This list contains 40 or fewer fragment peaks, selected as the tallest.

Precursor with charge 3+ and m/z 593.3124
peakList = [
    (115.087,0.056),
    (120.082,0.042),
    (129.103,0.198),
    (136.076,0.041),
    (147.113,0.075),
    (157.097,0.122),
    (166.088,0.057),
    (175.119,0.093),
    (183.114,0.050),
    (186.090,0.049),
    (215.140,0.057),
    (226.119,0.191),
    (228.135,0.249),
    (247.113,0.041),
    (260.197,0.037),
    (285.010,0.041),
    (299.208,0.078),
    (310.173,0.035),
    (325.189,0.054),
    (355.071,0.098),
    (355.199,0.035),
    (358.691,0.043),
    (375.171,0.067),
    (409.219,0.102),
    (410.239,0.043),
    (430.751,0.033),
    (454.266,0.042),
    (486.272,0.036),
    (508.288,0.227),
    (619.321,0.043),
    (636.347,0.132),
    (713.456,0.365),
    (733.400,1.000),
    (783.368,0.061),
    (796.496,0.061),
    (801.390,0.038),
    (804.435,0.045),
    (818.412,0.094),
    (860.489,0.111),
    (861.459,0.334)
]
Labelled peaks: y1 +R (175.12), y3 +AY (409.22), y4 +V (508.29), y5 +Q (636.35), y6 +P (733.40), y7 +A (804.44), y8 +G (861.46), b7 (818.41), y5-NH3 (619.32), y6-NH3^2 (358.69), b4-H2O (486.27), internal VG-CO (129.10), internal VG (157.10), internal AN (186.09), internal PQ (226.12), internal QV (228.14), internal PQV (325.19), imm. F (120.08), imm. Y (136.08)
Proposed sequence: EFKVEANVGAPQVAYR
Chance of being right: 0.99
Competing matches: -
PTMs: none | Chemical formula: C80H124N22O24 | Share of listed intensity explained: 68% | Backbone bonds with an ion: 8 of 15 | Protein: Elongation factor G (fusA, P80868) | Location: 467-482 | Order not fixed by the main ion series: E1-N7, A14-Y15

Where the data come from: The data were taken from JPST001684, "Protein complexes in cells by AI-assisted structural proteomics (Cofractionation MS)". Source species: Bacillus subtilis subsp. subtilis str. 168. Digestion enzyme: trypsin. Instrument used: Q Exactive.